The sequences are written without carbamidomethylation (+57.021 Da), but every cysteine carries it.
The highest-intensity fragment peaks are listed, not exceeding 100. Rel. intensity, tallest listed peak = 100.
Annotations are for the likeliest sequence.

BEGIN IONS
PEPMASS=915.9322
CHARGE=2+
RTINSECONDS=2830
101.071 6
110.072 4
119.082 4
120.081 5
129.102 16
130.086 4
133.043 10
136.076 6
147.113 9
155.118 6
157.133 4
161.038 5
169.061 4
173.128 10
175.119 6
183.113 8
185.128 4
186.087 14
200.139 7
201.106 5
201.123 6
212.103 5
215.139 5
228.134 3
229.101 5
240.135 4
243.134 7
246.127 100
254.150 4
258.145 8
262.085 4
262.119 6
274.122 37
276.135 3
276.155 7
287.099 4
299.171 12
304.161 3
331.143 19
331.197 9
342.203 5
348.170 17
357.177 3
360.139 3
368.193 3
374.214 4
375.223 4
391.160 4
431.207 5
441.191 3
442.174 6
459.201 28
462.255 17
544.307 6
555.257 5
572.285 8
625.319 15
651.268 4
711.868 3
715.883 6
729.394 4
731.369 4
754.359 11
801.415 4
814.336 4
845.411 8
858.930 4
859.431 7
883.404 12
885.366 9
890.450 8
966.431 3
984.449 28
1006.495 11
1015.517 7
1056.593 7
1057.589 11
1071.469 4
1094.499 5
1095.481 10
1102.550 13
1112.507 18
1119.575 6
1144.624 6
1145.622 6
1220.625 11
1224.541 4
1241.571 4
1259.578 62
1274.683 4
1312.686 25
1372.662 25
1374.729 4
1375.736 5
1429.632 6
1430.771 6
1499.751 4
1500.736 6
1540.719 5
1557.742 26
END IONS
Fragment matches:
- y1 +K, 147.113
- y2 +E, 276.155
- y3 +V, 375.223
- y4 +S, 462.255
- y5 +Y, 625.319
- y6 +E, 754.359
- y7 +E, 883.404
- y8 +T, 984.449
- y9 +Q, 1112.507
- y10 +F, 1259.578
- y11 +I, 1372.662
- y13 +GQ, 1557.742
- b2 +CI, 274.122
- b3 +G, 331.143
- b4 +Q, 459.201
- b5 +I, 572.285
- y1-H2O, 129.102
- y1-NH3, 130.086
- y2-H2O, 258.145
- y9-H2O, 1094.499
- y9-NH3, 1095.481
- y10-H2O, 1241.571
- y13-NH3, 1540.719
- b4-H2O, 441.191
- b4-NH3, 442.174
- b5-NH3, 555.257
- a1, 133.043
- a2, 246.127
- a4, 431.207
- int GQ, 186.087
- int FQ, 276.135
- int IGQ, 299.171
- int TEE, 360.139
- immonium Q, 101.071
- immonium F, 120.081
- immonium Y, 136.076
Rank 1: CIGQIFQTEEYSVEK
Est. probability: 0.99
Modified residues: only the fixed ones | Chemical formula: C80H123N19O28S | Calculated monoisotopic mass: 1829.8506 Da | Mass error: -0.4 ppm | Share of listed intensity explained: 59% | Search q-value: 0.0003 | Source protein: Protein phosphatase 1 regulatory subunit 3A (PPP1R3A, Q16821) | Protein positions: 992-1006 | Measured neutral mass: 1829.850 Da | Stretches of unproven order: C1-I2

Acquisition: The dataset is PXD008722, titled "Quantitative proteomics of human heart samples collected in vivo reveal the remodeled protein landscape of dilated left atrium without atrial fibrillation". Sample: Homo sapiens. Sample details: material: right atrium biopsy; clinical group: mitral valve regurgitation; fraction: 11. Proteins were digested with trypsin. How were the spectra acquired? On Q Exactive, using HCD.